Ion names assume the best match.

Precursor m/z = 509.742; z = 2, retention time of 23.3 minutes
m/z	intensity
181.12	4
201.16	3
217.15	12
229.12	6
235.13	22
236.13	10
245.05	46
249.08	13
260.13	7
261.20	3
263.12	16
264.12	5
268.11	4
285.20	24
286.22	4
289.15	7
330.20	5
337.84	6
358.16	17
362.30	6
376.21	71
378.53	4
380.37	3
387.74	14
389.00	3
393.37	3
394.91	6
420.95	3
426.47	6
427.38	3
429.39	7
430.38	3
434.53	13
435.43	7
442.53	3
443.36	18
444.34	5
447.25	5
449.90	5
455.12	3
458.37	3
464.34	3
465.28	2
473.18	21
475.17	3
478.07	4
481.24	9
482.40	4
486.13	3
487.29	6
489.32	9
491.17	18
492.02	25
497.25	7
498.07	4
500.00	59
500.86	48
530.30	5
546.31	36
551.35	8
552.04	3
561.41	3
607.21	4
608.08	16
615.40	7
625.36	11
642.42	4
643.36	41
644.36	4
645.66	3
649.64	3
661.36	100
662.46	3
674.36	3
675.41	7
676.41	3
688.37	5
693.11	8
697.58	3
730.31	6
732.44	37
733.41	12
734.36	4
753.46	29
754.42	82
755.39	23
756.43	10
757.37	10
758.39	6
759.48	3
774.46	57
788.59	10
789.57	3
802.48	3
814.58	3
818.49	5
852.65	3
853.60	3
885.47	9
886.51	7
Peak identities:
  289.15 y_2 +NR
  376.21 y_3 +S
  489.32 y_4 +I
  546.31 y_5 +G
  661.36 y_6 +D
  774.46 y_7 +I
  387.74 y_7++
  245.05 b_2 +DE
  358.16 b_3 +I
  473.18 b_4 +D
  530.30 b_5 +G
  643.36 b_6 +I
  730.31 b_7 +S
  885.47 y_8-H2O
  443.36 y_8-H2O++
  625.36 b_6-H2O
  217.15 a_2
  330.20 a_3
  662.46 y_6 isotope
Candidate: DEIDGISNR - 99%
Molecular formula: C40H67N13O18
Protein match: Flagellin (hag, P02968)
Position in protein: 121-129
Organism: Bacillus subtilis
Order not fixed by the main ion series: D1-E2, N8-R9

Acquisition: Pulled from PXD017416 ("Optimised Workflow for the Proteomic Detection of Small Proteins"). Taxonomy: Bacillus subtilis subsp. subtilis str. 168. The proteins had been digested by trypsin. Note that fragmentation was by CID. The fragment scans are low resolution (about ±0.5 m/z).